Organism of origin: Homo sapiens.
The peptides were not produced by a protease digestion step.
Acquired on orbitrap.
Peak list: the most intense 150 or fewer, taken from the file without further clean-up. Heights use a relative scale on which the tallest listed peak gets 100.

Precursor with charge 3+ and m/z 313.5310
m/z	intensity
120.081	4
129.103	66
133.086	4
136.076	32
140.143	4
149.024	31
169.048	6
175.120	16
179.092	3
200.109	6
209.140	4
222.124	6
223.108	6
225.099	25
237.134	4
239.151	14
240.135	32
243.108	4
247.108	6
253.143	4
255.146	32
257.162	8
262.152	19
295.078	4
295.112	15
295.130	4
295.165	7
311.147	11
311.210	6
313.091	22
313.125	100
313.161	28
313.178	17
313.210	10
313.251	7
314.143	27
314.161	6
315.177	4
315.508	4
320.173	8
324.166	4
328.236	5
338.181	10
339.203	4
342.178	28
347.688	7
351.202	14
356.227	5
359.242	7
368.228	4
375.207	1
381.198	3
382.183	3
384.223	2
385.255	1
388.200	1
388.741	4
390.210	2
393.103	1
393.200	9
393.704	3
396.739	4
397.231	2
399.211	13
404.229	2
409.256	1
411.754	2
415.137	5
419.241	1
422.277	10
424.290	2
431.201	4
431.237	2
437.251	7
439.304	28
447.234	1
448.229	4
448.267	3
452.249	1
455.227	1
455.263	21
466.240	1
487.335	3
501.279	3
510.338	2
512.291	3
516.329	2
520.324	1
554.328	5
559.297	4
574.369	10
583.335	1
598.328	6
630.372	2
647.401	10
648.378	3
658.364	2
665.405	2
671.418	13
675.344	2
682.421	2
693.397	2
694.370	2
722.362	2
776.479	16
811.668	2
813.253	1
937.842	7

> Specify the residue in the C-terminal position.
Valine (V)

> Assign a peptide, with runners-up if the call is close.
KQKVLSHV
Conf.: 99%
Alternative assignments: none close

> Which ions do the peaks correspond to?
120.081: b2-H2O²⁺; 237.134: y2-H2O; 239.151: b2-H2O; 240.135: b2-NH3; 255.146: y2; 257.162: b2; 320.173: internal LSH-H2O; 324.166: y3-H2O; 338.181: internal LSH; 342.178: y3; 356.227: internal QKV; 368.228: b3-NH3; 385.255: b3; 396.739: y7-H2O²⁺; 397.231: y7-NH3²⁺; 437.251: y4-H2O; 455.263: y4; 554.328: y5; 665.405: y6-NH3; 682.421: y6